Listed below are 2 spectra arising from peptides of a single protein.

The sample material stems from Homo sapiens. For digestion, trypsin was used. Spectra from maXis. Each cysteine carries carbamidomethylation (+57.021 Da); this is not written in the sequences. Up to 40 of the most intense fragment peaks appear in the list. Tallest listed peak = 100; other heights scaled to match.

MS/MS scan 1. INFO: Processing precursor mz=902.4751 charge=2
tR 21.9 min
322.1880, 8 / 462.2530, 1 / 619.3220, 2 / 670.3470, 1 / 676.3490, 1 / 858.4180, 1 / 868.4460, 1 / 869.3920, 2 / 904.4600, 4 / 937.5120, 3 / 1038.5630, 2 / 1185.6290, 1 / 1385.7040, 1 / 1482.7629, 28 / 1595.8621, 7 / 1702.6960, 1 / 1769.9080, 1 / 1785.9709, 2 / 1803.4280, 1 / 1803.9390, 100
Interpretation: AHLPAEFTPAVHASLDK
Reliability: 0.99
Fragment assignments:
322.1880, 8 = b3 / 462.2530, 1 = y4 / 619.3220, 2 = b6 / 670.3470, 1 = y6 / 676.3490, 1 = none / 858.4180, 1 = none / 868.4460, 1 = none / 869.3920, 2 = none / 904.4600, 4 = none / 937.5120, 3 = y9 / 1038.5630, 2 = y10 / 1185.6290, 1 = y11 / 1385.7040, 1 = y13 / 1482.7629, 28 = y14 / 1595.8621, 7 = y15 / 1702.6960, 1 = none / 1769.9080, 1 = none / 1785.9709, 2 = none / 1803.4280, 1 = none / 1803.9390, 100 = p

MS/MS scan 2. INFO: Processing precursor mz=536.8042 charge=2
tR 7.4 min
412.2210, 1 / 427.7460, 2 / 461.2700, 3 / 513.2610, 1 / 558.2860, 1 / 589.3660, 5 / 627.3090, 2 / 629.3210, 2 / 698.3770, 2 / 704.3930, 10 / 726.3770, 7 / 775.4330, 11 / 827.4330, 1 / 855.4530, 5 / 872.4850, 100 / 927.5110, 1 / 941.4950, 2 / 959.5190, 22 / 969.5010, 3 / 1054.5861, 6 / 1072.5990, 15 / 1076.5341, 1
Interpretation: LSPADKTNVK
Reliability: 0.99
Fragment assignments:
412.2210, 1 = PADK internal / 427.7460, 2 = y8-H2O^2+ / 461.2700, 3 = y4 / 513.2610, 1 = none / 558.2860, 1 = none / 589.3660, 5 = y5 / 627.3090, 2 = PADKTN internal / 629.3210, 2 = none / 698.3770, 2 = none / 704.3930, 10 = y6 / 726.3770, 7 = none / 775.4330, 11 = y7 / 827.4330, 1 = b8 / 855.4530, 5 = y8-NH3 / 872.4850, 100 = y8 / 927.5110, 1 = none / 941.4950, 2 = y9-H2O / 959.5190, 22 = y9 / 969.5010, 3 = none / 1054.5861, 6 = none / 1072.5990, 15 = p / 1076.5341, 1 = none

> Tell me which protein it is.
Hemoglobin subunit alpha (HBA1, P69905).

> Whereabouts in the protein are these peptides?
LSPADKTNVK (3-12), AHLPAEFTPAVHASLDK (112-128).

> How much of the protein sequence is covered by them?
Of the 142 residues in the protein, the peptides cover 27, or 19%.